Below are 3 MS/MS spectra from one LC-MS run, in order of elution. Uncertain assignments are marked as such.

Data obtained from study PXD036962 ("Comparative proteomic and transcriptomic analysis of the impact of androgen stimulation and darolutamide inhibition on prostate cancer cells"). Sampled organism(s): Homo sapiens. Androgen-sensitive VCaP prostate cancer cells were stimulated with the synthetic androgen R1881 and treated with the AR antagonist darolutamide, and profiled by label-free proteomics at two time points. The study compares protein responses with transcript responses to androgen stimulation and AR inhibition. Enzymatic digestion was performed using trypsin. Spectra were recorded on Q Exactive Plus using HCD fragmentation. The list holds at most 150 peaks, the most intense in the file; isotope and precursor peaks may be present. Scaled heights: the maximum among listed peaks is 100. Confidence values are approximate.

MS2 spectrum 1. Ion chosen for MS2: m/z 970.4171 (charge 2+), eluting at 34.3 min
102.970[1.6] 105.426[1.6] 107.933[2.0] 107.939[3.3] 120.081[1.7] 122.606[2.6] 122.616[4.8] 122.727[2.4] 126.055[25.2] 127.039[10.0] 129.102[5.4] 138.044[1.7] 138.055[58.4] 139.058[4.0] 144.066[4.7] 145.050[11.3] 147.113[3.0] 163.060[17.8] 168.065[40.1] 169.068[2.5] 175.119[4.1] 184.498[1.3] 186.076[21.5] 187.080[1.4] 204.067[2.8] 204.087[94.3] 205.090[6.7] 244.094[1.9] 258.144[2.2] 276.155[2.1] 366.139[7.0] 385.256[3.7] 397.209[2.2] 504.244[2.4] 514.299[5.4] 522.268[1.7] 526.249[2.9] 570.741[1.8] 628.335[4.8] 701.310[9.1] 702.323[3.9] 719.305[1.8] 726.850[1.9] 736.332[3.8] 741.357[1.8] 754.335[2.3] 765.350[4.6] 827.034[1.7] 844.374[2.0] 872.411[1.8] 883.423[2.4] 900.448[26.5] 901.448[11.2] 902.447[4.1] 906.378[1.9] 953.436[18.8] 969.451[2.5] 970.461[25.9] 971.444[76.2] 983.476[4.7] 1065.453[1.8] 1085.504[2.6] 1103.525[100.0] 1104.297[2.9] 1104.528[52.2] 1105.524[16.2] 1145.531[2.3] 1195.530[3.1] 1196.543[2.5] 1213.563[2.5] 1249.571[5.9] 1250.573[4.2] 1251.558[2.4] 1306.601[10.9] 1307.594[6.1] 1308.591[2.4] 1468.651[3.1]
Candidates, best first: no reliable match

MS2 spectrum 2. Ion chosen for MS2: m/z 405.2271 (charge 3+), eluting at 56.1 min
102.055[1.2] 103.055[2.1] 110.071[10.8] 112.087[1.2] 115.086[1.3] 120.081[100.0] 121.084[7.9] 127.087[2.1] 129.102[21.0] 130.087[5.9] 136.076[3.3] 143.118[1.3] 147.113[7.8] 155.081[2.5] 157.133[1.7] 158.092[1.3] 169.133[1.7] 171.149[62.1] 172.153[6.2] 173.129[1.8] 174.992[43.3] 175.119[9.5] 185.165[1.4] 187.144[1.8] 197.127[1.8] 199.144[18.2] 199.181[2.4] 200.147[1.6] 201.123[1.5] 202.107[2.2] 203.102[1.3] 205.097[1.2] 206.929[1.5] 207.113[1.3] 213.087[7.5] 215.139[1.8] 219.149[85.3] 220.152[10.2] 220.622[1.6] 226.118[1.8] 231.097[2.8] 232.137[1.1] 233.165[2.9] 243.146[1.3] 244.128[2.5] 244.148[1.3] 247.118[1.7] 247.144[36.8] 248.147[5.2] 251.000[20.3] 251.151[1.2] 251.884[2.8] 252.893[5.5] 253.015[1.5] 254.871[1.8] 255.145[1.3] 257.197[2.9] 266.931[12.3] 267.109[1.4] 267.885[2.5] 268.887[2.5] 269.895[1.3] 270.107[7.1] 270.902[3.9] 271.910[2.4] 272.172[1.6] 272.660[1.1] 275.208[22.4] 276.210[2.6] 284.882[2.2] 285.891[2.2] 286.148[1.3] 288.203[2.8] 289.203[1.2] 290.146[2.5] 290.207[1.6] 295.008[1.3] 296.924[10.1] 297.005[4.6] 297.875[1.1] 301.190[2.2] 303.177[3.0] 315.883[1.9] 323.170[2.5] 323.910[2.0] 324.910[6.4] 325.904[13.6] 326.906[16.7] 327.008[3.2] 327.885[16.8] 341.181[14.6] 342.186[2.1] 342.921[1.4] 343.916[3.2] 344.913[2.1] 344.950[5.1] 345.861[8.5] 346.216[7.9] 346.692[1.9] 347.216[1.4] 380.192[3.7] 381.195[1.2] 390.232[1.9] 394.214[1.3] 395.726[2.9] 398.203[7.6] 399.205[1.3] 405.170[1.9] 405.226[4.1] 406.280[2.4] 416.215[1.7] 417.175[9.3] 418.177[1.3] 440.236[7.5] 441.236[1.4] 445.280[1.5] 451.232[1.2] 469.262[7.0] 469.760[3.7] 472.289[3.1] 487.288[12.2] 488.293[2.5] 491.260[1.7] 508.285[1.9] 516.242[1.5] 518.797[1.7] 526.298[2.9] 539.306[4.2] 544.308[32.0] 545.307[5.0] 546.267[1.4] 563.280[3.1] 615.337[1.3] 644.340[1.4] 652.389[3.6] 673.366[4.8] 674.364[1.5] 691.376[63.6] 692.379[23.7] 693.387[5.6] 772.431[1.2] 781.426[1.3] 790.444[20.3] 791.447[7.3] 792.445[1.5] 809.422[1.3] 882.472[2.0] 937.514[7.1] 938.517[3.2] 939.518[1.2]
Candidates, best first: unassigned
Part of the spectrum fits: KLEHLITELVHQR, 4+, precursor 404.74. Ions: y1 175.12, y2 303.18, y3 440.24, b4 508.29, y4 539.31, y5 652.39, y6 781.43

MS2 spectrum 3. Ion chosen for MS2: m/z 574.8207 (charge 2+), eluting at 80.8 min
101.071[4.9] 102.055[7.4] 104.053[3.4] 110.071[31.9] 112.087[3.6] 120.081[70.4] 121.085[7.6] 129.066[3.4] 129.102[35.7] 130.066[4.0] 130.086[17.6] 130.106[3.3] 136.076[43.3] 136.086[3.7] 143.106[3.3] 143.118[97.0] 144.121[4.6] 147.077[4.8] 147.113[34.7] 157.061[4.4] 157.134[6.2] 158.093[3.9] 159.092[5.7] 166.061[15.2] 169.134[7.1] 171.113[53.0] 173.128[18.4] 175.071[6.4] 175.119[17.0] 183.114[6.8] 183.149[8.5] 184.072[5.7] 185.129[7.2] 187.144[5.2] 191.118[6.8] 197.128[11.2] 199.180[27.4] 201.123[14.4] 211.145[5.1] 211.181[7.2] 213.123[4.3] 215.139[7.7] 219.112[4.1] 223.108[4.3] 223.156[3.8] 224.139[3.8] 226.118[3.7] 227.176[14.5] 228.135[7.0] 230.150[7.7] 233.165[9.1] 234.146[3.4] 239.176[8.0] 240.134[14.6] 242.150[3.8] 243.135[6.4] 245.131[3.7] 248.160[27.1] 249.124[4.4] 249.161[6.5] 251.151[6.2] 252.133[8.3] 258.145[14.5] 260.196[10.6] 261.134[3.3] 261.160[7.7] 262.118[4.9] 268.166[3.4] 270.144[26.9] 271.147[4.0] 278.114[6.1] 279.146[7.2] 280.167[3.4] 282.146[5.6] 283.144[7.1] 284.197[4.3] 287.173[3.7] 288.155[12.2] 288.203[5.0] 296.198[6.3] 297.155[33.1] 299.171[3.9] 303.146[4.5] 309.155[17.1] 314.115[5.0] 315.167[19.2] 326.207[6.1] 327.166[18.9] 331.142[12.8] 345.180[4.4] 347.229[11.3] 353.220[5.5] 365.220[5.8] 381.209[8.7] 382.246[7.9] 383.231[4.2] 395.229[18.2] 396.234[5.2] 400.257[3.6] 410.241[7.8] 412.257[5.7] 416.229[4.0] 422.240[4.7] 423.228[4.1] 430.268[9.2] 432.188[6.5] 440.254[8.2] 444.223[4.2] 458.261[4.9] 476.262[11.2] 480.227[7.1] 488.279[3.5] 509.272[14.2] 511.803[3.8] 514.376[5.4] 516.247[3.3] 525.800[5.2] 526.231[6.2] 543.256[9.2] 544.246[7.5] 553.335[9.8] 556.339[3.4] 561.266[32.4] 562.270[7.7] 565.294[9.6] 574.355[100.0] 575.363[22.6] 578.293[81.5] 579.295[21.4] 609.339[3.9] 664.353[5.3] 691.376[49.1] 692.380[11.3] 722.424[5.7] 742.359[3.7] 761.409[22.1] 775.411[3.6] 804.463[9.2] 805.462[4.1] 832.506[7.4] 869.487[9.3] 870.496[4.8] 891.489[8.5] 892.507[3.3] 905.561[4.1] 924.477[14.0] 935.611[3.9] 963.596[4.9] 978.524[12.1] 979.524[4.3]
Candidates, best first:
* GLSSLQPPPPR - 0.30
Fragment annotation:
101.07 → immonium Q
112.09 → immonium R-NH3
143.12 → a2
144.12 → a2 iso1
158.09 → y1-NH3
171.11 → b2
175.12 → y1
230.15 → a3
240.13 → b3-H2O
258.15 → b3
270.14 → int. LSS-H2O
271.15 → int. LSS-H2O iso1
288.16 → int. LSS
327.17 → b4-H2O
345.18 → b4
430.27 → a5
440.25 → b5-H2O
458.26 → b5
691.38 → y6
692.38 → y6 iso1
804.46 → y7
805.46 → y7 iso1
891.49 → y8
978.52 → y9
979.52 → y9 iso1